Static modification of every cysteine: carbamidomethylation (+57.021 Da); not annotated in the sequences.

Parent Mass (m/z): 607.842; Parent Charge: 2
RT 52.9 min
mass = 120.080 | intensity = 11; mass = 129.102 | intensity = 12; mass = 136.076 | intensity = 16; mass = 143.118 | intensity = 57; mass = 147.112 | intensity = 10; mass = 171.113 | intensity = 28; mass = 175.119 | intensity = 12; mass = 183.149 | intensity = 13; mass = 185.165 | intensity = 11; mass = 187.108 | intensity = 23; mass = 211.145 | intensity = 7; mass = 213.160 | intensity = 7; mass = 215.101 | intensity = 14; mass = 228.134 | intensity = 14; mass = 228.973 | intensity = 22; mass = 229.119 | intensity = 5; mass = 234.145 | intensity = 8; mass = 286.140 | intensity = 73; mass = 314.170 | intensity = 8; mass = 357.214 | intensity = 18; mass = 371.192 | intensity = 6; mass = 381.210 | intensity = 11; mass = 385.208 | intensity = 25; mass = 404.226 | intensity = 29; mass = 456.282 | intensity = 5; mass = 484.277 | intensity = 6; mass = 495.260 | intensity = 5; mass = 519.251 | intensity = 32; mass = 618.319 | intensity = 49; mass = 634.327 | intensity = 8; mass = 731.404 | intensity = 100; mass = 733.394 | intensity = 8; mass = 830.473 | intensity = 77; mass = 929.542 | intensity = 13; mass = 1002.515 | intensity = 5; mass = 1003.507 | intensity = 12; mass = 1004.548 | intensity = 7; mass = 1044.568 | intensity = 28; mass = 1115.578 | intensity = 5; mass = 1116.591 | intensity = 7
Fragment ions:
  143.118 a2
  171.113 b2
  175.119 y1
  185.165 VL-CO internal
  187.108 DV-CO internal
  213.160 VL internal
  215.101 DV internal
  229.119 ID internal
  286.140 b3
  314.170 DVV internal
  357.214 a4
  385.208 b4
  404.226 y4
  456.282 a5
  484.277 b5
  519.251 y5
  618.319 y6
  731.404 y7
  830.473 y8
  929.542 y9
  1044.568 y10
Top candidate: GIDVVLVDTAGR - 99%
Modifications: none | Monoisotopic mass: 1213.6667 Da | Intensity explained: 77% | Bonds covered: 8 of 11 | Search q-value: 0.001 | Order not fixed by the main ion series: G1-I2, T9-G11

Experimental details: Experimental condition: organism: Metallosphaera javensis and Candidatus Micrarchaeota ARM-1; material: whole cells; treatment: co-culture with symbiont ARM-1. Enzyme: trypsin. MS2 spectra: HCD, acquired on Orbitrap Exploris 480.